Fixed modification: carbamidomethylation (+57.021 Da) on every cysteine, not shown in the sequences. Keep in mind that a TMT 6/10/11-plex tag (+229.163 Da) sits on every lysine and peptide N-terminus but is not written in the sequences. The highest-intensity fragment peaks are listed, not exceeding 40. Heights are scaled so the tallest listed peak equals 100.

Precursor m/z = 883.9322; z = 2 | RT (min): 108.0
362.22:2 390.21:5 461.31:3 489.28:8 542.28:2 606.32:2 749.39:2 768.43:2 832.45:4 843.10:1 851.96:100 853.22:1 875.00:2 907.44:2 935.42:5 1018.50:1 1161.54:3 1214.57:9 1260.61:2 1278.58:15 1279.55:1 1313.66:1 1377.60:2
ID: CVPYWPEVGM(ox)QR
Confidence: 0.99
Calculated mass: 1765.8483 Da
Precursor error: +0.9 ppm
Explained intensity: 31%
Cleavages seen: 5 of 11
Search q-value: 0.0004
Species: Homo sapiens
Order taken from the database: P3-Y4, P6-E7, V8-R12
Peak assignments:
  362.22 a1
  390.21 b1
  461.31 a2
  489.28 b2
  606.32 y5
  749.39 b4
  832.45 y7
  907.44 a5
  935.42 b5
  1018.50 y8
  1161.54 b7
  1278.58 y10
  1279.55 y10 isotope

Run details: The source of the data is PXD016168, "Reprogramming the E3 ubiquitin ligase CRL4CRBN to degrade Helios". The sample was obtained from Homo sapiens. Digestion of the proteins employed trypsin. Recorded with CID fragmentation (instrument: Orbitrap Fusion Lumos). Fragments were measured at unit resolution, so match them within 0.5 m/z.